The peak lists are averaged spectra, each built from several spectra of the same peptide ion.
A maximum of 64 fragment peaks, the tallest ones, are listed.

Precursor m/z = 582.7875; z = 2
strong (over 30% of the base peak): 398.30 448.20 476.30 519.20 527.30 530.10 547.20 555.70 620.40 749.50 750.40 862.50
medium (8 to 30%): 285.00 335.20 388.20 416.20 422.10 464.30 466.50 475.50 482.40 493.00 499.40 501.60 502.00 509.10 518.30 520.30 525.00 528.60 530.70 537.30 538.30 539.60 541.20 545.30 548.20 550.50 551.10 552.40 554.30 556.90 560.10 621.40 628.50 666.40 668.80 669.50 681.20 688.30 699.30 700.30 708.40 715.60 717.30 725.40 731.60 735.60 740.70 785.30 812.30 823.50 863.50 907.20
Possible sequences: {"SGGTLETALC[Carbamidomethyl]R": "firm"}
Chemical formula: C46H81N15O18S | Theoretical neutral mass: 1163.5605 Da | Bond coverage: 7 of 10 | Source protein: Uridine kinase (urk1, O74427) | Protein's organism: Schizosaccharomyces pombe | Order not fixed by the main ion series: S1-G3, C10-R11
Explained peaks: y2 at 335.20 | b5 at 416.20 | y3 at 448.20 | y8++ at 482.40 | y4 at 519.20 | y4 iso1 at 520.30 | b6-H2O at 527.30 | b6 at 545.30 | y5 at 620.40 | y5 iso1 at 621.40 | b8 at 717.30 | y6 at 749.50 | y6 iso1 at 750.40 | y7 at 862.50 | y7 iso1 at 863.50

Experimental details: The sample was sourced from Schizosaccharomyces pombe. MS2 fragmentation method: CID. Low-resolution MS/MS; allow 0.5 m/z on fragment masses.